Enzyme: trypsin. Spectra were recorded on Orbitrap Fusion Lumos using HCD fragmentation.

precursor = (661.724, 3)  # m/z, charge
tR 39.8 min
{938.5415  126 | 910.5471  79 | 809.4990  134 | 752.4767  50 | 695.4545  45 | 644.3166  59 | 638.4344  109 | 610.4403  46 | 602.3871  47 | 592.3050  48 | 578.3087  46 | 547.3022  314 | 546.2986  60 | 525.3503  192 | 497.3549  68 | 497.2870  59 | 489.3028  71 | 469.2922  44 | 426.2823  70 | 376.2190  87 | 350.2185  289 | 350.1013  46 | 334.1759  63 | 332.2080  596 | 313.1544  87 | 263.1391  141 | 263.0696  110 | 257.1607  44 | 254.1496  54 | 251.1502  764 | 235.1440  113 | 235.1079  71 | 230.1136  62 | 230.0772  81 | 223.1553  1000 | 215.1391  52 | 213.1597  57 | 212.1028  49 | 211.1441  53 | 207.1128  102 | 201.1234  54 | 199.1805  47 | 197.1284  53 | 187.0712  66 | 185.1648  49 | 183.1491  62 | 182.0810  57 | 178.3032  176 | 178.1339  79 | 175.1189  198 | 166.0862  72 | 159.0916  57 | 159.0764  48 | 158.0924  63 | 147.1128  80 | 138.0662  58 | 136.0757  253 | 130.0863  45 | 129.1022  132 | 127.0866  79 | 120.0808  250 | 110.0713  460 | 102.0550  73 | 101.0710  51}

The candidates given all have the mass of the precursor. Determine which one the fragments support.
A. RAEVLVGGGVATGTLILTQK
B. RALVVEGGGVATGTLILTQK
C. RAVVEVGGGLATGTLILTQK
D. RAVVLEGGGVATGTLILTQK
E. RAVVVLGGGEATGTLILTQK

Option E, RAVVVLGGGEATGTLILTQK.

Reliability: very strong, 99%
Peak annotations: immonium Q 101.0710 | immonium E 102.0550 | y1-H2O 129.1022 | y1-NH3 130.0863 | y1 147.1128 | y2-H2O 257.1607 | y3 376.2190 | b4 426.2823 | y4 489.3028 | a5 497.3549 | b5 525.3503 | b12-NH3^2+ 547.3022 | y5 602.3871 | a6 610.4403 | b6 638.4344 | b7 695.4545 | b8 752.4767 | b9 809.4990 | a10 910.5471 | b10 938.5415